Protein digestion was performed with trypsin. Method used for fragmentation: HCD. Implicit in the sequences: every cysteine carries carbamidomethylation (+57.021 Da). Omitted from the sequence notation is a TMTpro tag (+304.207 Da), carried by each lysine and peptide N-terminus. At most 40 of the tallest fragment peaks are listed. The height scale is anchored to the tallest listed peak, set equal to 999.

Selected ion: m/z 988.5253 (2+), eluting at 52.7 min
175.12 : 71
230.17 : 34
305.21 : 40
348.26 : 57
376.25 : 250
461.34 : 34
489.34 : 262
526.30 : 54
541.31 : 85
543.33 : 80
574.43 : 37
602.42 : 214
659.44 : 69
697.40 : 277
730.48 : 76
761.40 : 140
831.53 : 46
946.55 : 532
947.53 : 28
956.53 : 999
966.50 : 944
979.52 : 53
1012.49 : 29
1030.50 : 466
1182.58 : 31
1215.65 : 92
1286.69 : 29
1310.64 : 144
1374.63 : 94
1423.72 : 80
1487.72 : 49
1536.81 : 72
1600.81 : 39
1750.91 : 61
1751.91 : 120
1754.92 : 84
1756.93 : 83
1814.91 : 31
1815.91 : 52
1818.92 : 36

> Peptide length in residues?
It contains 17 residues.

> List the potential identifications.
ALIGATDPGDAM[Oxidation]PGTIR (firm, 99%)

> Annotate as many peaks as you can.
- y1, 175.12
- cleaved tag, 305.21
- a1, 348.26
- b1, 376.25
- a2, 461.34
- b2, 489.34
- y5-NH3, 526.30
- y5, 543.33
- a3, 574.43
- b3, 602.42
- b4, 659.44
- y7-CH4SO, 697.40
- b5, 730.48
- y7, 761.40
- b6, 831.53
- b7, 946.55
- precursor-CH4SO²⁺, 956.53
- y10-CH4SO, 966.50
- precursor-H2O²⁺, 979.52
- y10-H2O, 1012.49
- y10, 1030.50
- y12-CH4SO, 1182.58
- b10, 1215.65
- b11, 1286.69
- y14-CH4SO, 1310.64
- y14, 1374.63
- y15-CH4SO, 1423.72
- y15, 1487.72
- y16-CH4SO, 1536.81
- y16, 1600.81

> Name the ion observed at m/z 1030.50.
The peak at m/z 1030.50 is y10: the last 10 residues (PGDAMPGTIR), charge 1+.

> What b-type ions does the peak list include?
b1, b2, b3, b4, b5, b6, b7, b10 and b11.

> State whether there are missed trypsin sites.
No.

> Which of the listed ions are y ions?
y1, y5, y7, y10, y14, y15 and y16.